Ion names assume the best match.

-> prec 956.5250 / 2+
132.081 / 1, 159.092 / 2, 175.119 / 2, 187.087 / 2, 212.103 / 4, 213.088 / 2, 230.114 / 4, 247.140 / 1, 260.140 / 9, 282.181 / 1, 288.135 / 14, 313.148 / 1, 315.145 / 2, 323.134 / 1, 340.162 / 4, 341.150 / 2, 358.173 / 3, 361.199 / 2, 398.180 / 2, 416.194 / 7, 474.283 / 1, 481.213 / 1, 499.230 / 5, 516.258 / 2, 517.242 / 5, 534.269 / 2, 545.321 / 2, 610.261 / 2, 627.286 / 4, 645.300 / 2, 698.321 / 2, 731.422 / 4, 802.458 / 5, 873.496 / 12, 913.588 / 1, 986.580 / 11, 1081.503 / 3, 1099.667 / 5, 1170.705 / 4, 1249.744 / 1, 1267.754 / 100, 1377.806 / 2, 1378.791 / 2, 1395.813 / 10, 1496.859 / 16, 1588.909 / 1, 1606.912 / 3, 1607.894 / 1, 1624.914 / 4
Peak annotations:
ion	m/z
y1 +R	175.119
y2 +W	361.199
y3 +L	474.283
y4 +A	545.321
y6 +SV	731.422
y7 +A	802.458
y8 +A	873.496
y9 +L	986.580
y10 +L	1099.667
y11 +A	1170.705
y12 +P	1267.754
y13 +Q	1395.813
y14 +T	1496.859
y15 +Q	1624.914
b2 +TW	288.135
b3 +Q	416.194
b4 +T	517.242
b5 +Q	645.300
y12-H2O	1249.744
y13-H2O	1377.806
y13-NH3	1378.791
y15-H2O	1606.912
y15-NH3	1607.894
b3-H2O	398.180
b4-H2O	499.230
b5-H2O	627.286
a2	260.140
internal-QT-H2O	212.103
internal-QT	230.114
internal-PAL	282.181
internal-WQ	315.145
internal-QTQ-H2O	340.162
internal-QTQ	358.173
W immonium	159.092
Suggested sequence: TWQTQPALLAASVALWR
Confidence: 99%
Mods: none
Theoretical neutral mass: 1911.0367 Da
Error: -0.6 ppm
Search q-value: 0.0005
Order not shown by the fragments: T1-W2, S12-V13

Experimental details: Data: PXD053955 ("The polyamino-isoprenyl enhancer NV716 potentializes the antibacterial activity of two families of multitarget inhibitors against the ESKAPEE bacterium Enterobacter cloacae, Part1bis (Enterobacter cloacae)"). The sample material stems from Enterobacter cloacae. Sample details: strain: ATCC 23355; material: cell lysate; extract: streptavidin enrichment of click-labelled proteins. Enzymatic digestion was performed using trypsin. The instrument in this experiment was Q Exactive Plus. Multiply charged fragments may be listed at their singly charged m/z, since the data were charge-deconvoluted.